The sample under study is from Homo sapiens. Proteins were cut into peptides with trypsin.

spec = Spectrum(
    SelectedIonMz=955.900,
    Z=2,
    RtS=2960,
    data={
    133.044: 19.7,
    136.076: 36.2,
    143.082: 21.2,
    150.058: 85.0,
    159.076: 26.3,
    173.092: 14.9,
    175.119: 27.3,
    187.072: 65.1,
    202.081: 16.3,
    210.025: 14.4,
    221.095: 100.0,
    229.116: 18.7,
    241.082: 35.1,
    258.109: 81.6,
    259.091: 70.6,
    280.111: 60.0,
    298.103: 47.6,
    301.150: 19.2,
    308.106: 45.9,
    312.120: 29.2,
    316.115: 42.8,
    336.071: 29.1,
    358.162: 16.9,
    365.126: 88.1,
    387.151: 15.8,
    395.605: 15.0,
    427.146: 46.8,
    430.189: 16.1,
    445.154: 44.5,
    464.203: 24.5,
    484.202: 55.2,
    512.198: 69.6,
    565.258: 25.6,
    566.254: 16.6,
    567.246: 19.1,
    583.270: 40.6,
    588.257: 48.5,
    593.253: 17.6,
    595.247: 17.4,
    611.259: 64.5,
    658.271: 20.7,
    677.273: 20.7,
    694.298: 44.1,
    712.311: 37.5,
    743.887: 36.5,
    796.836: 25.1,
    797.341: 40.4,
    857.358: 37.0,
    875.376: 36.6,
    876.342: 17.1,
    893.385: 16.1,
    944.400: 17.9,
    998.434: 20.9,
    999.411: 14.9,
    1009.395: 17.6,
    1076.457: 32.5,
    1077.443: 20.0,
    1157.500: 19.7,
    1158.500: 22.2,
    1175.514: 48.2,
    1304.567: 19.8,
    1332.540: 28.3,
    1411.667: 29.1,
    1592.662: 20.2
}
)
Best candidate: C[Carbamidomethyl]FGFVTYSNVEEADAAM (secure)
Modified residues: carbamidomethylation on C1; Monoisotopic mass: 1909.7863 Da; Explained intensity: 69%; Backbone bonds with an ion: 11 of 16; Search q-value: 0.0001; Protein's organism: Homo sapiens; Neutral mass: 1909.785 Da; Cleavage: one end was not made by the enzyme; Order not fixed by the main ion series: C1-F2, S8-N9, E12-A15
Ions assigned: 133.044 a1 | 136.076 immonium Y | 143.082 internal AA | 150.058 y1 | 159.076 internal AD-CO | 187.072 internal AD | 202.081 internal SN | 221.095 y2 | 229.116 internal VE | 241.082 internal EE-H2O | 258.109 internal ADA | 259.091 internal EE | 280.111 a2 | 298.103 internal EAD-H2O | 301.150 internal SNV | 308.106 b2 | 316.115 internal EAD | 358.162 internal VEE | 365.126 b3 | 387.151 internal EADA | 445.154 internal EEAD | 484.202 a4 | 512.198 b4 | 583.270 a5 | 593.253 b5-H2O | 611.259 b5 | 694.298 b6-H2O | 712.311 b6 | 857.358 b7-H2O | 875.376 b7 | 944.400 b8-H2O | 1076.457 b9 | 1157.500 b10-H2O | 1158.500 b10-NH3 | 1175.514 b10 | 1304.567 b11